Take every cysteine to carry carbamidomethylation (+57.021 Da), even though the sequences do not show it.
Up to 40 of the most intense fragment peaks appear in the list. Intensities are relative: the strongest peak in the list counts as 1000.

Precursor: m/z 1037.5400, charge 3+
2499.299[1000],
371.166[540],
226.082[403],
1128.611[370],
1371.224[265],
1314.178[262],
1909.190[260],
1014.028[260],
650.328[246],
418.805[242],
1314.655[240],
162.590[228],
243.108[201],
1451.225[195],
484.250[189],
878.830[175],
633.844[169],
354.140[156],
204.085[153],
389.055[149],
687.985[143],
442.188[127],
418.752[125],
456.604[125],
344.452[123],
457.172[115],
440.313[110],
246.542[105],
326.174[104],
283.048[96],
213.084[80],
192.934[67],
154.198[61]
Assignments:
mz,ion
1128.611,y(19)^2
2499.299,y(21)
1314.178,y(22)^2
243.108,b(2)
371.166,b(3)
484.250,b(4)
226.082,b(2)-NH3
354.140,b(3)-NH3
Proposed sequence: NQQLQDQLVQQLVQTLNNSLCNRLDK
Confidence: low
Close rivals: none found
Measured neutral mass: 3109.598 Da

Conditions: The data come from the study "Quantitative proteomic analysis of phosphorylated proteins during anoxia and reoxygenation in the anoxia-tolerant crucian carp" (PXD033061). The sample was taken from Carassius carassius. Sample details: material: brain; extract: phosphopeptides (TiO2 enrichment). Proteolysis was carried out with trypsin. Analysis was carried out on Q Exactive.